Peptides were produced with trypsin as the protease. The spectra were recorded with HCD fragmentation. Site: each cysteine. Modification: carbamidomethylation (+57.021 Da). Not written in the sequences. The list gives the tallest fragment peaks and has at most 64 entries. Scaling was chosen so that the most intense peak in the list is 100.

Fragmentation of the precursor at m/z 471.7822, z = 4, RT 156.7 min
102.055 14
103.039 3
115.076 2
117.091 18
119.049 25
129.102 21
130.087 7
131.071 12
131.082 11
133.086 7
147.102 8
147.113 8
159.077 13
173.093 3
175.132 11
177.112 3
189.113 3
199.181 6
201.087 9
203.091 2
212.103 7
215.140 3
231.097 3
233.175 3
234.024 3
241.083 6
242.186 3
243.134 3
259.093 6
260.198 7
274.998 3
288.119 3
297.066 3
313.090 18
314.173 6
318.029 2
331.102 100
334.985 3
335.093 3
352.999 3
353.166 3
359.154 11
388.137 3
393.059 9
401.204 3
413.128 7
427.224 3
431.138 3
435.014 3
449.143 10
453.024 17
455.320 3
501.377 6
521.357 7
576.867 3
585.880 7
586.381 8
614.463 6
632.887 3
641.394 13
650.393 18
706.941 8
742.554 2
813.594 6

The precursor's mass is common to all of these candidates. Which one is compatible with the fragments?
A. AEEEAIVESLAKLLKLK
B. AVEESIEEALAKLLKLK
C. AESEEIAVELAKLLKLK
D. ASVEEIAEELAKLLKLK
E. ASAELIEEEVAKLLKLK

Select E (ASAELIEEEVAKLLKLK). Totals of matched b and y ions: 7 for A, 6 for B, 8 for C, 7 for D and 12 for E.

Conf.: 0.99
Interpreted peaks: {"y1": 147.11, "y2": 260.20, "y4": 501.38, "y5": 614.46, "y6": 742.55, "y7": 813.59, "y9^2": 521.36, "y10^2": 585.88, "y11^2": 650.39, "y12^2": 706.94, "b2": 159.08, "b4": 359.15, "y1-H2O": 129.10, "y1-NH3": 130.09, "y2-H2O": 242.19, "y10-H2O^2": 576.87, "y11-H2O^2": 641.39, "b3-H2O": 212.10, "a2": 131.08, "SAE internal": 288.12, "AEL internal": 314.17, "EEE internal": 388.14, "SAEL internal": 401.20, "immonium E": 102.06, "y10^2 13C": 586.38}